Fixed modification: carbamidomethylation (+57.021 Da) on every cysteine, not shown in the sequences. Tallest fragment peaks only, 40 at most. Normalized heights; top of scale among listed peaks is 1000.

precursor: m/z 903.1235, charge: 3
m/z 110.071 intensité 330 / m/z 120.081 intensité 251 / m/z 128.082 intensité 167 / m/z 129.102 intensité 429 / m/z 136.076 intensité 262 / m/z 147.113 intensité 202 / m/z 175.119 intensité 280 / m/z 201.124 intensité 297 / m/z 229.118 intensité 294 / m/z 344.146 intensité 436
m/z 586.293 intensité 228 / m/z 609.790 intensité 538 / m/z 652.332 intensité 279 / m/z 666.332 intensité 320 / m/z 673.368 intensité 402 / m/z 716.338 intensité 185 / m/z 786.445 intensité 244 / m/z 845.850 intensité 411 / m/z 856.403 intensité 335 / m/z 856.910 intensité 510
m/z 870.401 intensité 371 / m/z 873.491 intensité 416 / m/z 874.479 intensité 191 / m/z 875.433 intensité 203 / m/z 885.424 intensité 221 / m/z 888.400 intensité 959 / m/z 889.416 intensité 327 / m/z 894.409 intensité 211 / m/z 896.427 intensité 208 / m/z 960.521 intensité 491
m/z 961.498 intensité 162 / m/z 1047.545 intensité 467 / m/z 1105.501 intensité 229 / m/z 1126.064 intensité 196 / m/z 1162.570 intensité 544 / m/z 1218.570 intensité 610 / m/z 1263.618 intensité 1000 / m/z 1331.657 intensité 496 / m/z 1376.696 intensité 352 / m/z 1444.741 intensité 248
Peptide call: IDDIFERSQNIITDSSSLNAEAIR (99%)
Elemental formula: C114H187N33O43
Monoisotopic mass: 2706.3461 Da
Explained intensity: 50%
Cleavages seen: 11 of 23
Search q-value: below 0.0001
Source protein: Spectrin beta chain, non-erythrocytic 1 (Sptbn1, Q62261)
Residues: 1541-1564
Observed mass: 2706.349 Da
Order not fixed by the main ion series: I1-D2, F5-N10, N19-I23
Annotation: y1 +R 175.119 | y6 673.368 | y7 +L 786.445 | y10 +SSS 1047.545 | y11 +D 1162.570 | y12 +T 1263.618 | y13 +I 1376.696 | y20^2+ 1126.064 | b2 +ID 229.118 | b3 +D 344.146 | b10 1218.570 | b10^2+ 609.790 | b11 +I 1331.657 | b11^2+ 666.332 | b12 +I 1444.741 | b5-18 586.293 | a2 201.124 | imm F 120.081

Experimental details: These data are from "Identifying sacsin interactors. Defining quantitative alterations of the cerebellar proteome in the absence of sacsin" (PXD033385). Organisms in this study: Homo sapiens and Mus musculus. The peptides result from digestion with trypsin. Spectra were acquired by HCD fragmentation.